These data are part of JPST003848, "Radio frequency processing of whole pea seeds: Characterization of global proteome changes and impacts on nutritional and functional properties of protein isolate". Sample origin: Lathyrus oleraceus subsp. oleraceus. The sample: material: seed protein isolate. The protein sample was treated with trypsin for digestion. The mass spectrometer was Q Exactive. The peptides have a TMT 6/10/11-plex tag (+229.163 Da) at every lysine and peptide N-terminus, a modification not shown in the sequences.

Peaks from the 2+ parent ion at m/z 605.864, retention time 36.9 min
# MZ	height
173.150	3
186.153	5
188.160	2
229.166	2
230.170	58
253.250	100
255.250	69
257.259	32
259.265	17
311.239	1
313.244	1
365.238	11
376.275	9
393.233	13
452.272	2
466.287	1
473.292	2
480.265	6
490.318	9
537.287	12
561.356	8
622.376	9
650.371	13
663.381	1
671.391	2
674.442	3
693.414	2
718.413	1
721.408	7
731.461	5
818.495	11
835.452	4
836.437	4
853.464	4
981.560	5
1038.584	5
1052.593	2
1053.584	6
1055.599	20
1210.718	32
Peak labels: 376.275 (y1+ +K), 490.318 (y2+ +N), 561.356 (y3+ +A), 674.442 (y4+ +L), 731.461 (y5+ +G), 818.495 (y6+ +S), 393.233 (b1+ +Y), 480.265 (b2+ +S), 537.287 (b3+ +G), 650.371 (b4+ +L), 721.408 (b5+ +A), 835.452 (b6+ +N), 473.292 (y2-NH3+), 365.238 (a1+), 452.272 (a2+), 622.376 (a4+), 693.414 (a5+), 1210.718 (p+), 230.170 (whole tag)
Peptide candidates: {"YSGLANK": "99%"}
Chemical formula: C49[13C]8H93N11[15N]2O15
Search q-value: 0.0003
Neutral mass: 1209.713 Da
Stretches of unproven order: none